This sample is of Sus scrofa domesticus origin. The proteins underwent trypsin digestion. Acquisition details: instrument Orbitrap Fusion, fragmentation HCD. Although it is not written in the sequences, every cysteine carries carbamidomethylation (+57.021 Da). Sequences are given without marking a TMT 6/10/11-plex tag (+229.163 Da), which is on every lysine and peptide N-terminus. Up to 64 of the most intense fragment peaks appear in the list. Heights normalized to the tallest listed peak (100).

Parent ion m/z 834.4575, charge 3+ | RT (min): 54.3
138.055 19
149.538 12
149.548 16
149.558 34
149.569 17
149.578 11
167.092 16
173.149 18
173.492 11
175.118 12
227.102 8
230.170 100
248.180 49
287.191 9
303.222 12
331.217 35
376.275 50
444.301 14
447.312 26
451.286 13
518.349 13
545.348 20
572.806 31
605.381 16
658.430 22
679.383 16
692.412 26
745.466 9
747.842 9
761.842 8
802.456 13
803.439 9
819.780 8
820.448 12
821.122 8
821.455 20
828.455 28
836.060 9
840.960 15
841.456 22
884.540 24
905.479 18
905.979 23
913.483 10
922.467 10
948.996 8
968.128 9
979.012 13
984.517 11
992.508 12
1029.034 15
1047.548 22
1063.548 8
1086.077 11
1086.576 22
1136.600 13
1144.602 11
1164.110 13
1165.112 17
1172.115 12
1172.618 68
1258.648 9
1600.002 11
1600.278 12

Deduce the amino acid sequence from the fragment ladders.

In neutral form, the 3+ precursor at m/z 834.4575 has a mass of 2500.351 Da.

y ladder from the C-terminus, baseline water + proton = 19.018:
y1 376.275: +357.257 = K(+229.16)
y2 447.312: +71.037 = A
y3 518.349: +71.037 = A
y4 605.381: +87.032 = S
y5 692.412: +87.031 = S
y6 821.455: +129.043 = E
y8 1047.548: +226.093 = a mass that would fit E + P
y9 1144.602: +97.054 = P
y? 1258.648: +114.046 = maybe N, or G + G
MH+ exceeds the last y ion by 1242.71, corresponding to a gap that this step does not resolve

Starting from a proton (1.007), the b series reads from the N-terminus:
b1 331.217: +330.210 = T with the terminal +229.16
b2 444.301: +113.084 = L/I
b3 545.348: +101.047 = T
b4 658.430: +113.082 = L/I
b5 745.466: +87.036 = S

From b 745.466, y 1258.648 and the neutral mass: 498.25 = a gap that this step does not resolve

Partial sequence: TLTLS<498.25><114.046>P<226.093>ESSAAK. I and L are not distinguished.

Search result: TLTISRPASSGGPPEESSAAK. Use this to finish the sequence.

The gap of 498.25 is RPASS, calculated 498.255.
The gap of 114.046 is GG, calculated 114.043.
The gap of 226.093 is PE, calculated 226.095.
Total: 2500.354 Da calculated, 2500.351 Da from the precursor.

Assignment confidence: firm
Ion assignments: int PE 227.102, whole tag 230.170, a(1) 303.222, b(1) 331.217, y(1) 376.275, b(2) 444.301, y(2) 447.312, b(6)^2 451.286, y(3) 518.349, b(3) 545.348, y(9)^2 572.806, y(4) 605.381, b(4) 658.430, b(12)^2 679.383, y(5) 692.412, b(5) 745.466, y(6)-H2O 803.439, y(6) 821.455, parent-H2O^3 828.455, b(15)^2 840.960, b(15)^2 isotope 841.456, b(6)-NH3 884.540, b(16)^2 905.479, b(16)^2 isotope 905.979, y(17)^2 922.467, b(17)^2 948.996, y(18)^2 979.012, b(18)^2 992.508, y(8) 1047.548, b(20)^2 1063.548, y(20)^2 1086.077, y(20)^2 isotope 1086.576, y(9) 1144.602, y(11) 1258.648